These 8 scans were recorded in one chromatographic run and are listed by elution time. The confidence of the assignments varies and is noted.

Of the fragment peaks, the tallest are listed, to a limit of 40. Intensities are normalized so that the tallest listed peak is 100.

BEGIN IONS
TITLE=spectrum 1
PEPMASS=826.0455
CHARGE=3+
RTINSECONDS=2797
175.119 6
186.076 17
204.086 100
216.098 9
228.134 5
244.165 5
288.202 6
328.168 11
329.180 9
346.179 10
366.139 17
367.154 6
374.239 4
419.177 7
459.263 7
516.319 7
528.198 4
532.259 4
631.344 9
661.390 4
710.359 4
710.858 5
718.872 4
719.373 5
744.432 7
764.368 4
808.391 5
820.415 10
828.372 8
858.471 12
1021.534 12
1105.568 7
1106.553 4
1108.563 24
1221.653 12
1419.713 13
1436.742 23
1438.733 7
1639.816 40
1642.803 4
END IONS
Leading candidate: TN(+1038.38)ISYNLDEVIR with an M+1 precursor - 90%
Fragment matches:
  175.119 y1
  186.076 oxonium HexNAc-H2O
  204.086 oxonium HexNAc
  216.098 b2
  228.134 int(NI)
  288.202 y2
  329.180 b3
  366.139 oxonium HexHexNAc
  516.319 y4
  528.198 oxonium Hex2HexNAc
  631.344 y5
  718.872 Y0^2
  719.373 Y0^2 M+1
  744.432 y6
  820.415 Y1^2
  858.471 y7
  1021.534 y8
  1108.563 y9
  1221.653 y10
  1436.742 Y0
  1639.816 Y1

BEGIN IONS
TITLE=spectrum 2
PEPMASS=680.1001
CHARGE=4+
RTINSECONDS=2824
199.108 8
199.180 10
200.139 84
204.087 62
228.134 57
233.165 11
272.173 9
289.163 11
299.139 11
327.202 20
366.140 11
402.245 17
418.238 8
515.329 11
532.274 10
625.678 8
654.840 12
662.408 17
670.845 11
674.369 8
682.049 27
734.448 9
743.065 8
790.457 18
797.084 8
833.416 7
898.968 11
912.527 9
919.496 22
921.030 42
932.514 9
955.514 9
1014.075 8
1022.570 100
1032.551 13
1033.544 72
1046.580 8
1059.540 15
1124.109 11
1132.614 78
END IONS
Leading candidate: no peptide assigned

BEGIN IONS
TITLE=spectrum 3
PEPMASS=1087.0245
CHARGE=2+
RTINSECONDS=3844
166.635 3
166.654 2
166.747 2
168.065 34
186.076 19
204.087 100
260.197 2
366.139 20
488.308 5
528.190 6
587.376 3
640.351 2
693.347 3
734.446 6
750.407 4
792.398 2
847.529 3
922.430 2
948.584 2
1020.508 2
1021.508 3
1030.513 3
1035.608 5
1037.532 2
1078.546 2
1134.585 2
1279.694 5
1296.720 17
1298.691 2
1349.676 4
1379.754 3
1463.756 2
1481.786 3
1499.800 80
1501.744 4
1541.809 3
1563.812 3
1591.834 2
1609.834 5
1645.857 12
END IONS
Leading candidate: FN(+876.32)STLFVDIIK - 90%
Fragment matches:
  168.065 oxonium HexNAc-2H2O
  186.076 oxonium HexNAc-H2O
  204.087 oxonium HexNAc
  260.197 y2
  366.139 oxonium HexHexNAc
  488.308 y4
  528.190 oxonium Hex2HexNAc
  587.376 y5
  734.446 y6
  750.407 Y1^2
  792.398 b7-17
  847.529 y7
  948.584 y8
  1020.508 b9-17
  1035.608 y9
  1037.532 b9
  1296.720 Y0
  1499.800 Y1
  1645.857 Y1+Fuc

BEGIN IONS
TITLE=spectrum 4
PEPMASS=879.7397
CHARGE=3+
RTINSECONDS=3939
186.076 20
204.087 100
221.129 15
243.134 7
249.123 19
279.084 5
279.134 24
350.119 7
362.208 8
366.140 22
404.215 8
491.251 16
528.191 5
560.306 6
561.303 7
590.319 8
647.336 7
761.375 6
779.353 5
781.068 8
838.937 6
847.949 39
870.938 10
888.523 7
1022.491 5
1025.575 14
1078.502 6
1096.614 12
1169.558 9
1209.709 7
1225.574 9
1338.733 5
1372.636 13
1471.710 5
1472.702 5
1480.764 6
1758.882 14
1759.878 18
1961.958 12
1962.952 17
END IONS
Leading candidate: TFLEVFFNNSGVQEK plus an N-glycan near 876 Da; its composition is open, taking the precursor as the M+2 isotope peak - 90%
Fragment matches:
  186.076 oxonium HexNAc-H2O
  204.087 oxonium HexNAc
  221.129 a2
  243.134 int(LE)
  249.123 b2
  362.208 b3
  366.140 oxonium HexHexNAc
  404.215 y3
  491.251 b4
  528.191 oxonium Hex2HexNAc
  560.306 y5
  590.319 b5
  647.336 y6
  761.375 y7
  1022.491 y9
  1169.558 y10
  1758.882 Y0
  1759.878 Y0 M+1
  1961.958 Y1
  1962.952 Y1 M+1

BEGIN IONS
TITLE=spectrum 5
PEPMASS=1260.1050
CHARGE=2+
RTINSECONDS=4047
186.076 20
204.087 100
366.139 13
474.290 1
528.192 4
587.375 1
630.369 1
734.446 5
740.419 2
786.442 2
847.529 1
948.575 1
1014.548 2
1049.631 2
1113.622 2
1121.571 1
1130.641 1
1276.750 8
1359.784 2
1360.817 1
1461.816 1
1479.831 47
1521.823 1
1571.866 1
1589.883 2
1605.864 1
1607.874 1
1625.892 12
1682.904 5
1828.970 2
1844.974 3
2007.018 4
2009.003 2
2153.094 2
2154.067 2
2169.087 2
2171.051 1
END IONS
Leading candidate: LN(+1241.45)TTIFLDLVK with an M+1 precursor - 90%
Fragment matches:
  186.076 oxonium HexNAc-H2O
  204.087 oxonium HexNAc
  366.139 oxonium HexHexNAc
  474.290 y4
  528.192 oxonium Hex2HexNAc
  587.375 y5
  734.446 y6
  740.419 Y1^2
  786.442 b7-17
  847.529 y7
  948.575 y8
  1014.548 b9-17
  1049.631 y9
  1113.622 b10-17
  1130.641 b10
  1276.750 Y0
  1479.831 Y1
  1625.892 Y1+Fuc
  1682.904 Y2
  1828.970 Y2+Fuc
  1844.974 Y3
  2007.018 Y4
  2169.087 Y5

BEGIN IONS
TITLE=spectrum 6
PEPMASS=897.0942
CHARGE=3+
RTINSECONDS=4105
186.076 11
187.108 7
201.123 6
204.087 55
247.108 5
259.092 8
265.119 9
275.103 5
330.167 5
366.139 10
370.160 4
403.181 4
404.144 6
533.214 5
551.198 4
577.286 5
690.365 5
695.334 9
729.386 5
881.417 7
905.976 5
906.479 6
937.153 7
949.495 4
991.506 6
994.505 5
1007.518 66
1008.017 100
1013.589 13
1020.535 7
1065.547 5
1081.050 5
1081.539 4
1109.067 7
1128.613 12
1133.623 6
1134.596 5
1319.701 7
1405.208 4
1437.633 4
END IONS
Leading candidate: LEDSLHWLASVISAN(+876.32)R with an M+2 precursor - 90%
Fragment matches:
  186.076 oxonium HexNAc-H2O
  187.108 int(SV)
  201.123 int(SL)
  204.087 oxonium HexNAc
  330.167 a3
  366.139 oxonium HexHexNAc
  695.334 b6
  729.386 y7-17
  881.417 b7
  905.976 Y0^2
  906.479 Y0^2 M+1
  994.505 b8
  1007.518 Y1^2
  1008.017 Y1^2 M+1
  1065.547 b9
  1109.067 Y2^2

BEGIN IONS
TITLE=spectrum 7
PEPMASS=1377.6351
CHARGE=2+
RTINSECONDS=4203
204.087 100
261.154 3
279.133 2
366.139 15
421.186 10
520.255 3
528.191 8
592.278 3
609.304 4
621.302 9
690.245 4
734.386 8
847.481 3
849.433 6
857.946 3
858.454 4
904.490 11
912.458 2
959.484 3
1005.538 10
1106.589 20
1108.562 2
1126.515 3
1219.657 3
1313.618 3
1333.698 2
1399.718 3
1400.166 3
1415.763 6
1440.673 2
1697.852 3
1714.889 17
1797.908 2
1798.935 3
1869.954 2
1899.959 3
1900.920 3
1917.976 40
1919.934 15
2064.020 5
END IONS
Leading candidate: FSFN(+1038.38)ITTGLLTVC(+57.02)GGK with an M+1 precursor - 90%
Fragment matches:
  204.087 oxonium HexNAc
  261.154 y3
  366.139 oxonium HexHexNAc
  421.186 y4
  520.255 y5
  528.191 oxonium Hex2HexNAc
  592.278 b5-17
  609.304 b5
  621.302 y6
  734.386 y7
  857.946 Y0^2
  858.454 Y0^2 M+1
  904.490 y9
  959.484 Y1^2
  1005.538 y10
  1106.589 y11
  1219.657 y12
  1333.698 y13
  1714.889 Y0
  1917.976 Y1
  2064.020 Y1+Fuc

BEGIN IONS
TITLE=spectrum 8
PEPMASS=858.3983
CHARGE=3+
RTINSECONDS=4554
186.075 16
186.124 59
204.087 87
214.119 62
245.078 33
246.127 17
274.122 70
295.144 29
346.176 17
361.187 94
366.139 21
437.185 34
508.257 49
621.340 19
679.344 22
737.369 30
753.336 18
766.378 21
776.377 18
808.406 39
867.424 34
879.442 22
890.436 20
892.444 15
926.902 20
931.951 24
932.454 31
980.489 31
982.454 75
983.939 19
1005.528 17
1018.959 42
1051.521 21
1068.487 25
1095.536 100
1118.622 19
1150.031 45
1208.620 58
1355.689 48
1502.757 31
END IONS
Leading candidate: no reliable match

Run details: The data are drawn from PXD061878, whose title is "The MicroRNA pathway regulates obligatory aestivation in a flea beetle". Sampled organism(s): Psylliodes chrysocephalus. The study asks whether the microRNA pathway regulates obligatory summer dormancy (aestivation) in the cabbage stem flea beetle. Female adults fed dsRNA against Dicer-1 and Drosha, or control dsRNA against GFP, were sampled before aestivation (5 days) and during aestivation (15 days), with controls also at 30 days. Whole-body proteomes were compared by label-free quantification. Recorded for this sample: material: whole body, adult females (pool of 4). For digestion, trypsin was used. The fragmentation method was HCD, and the measurements were made on Q Exactive.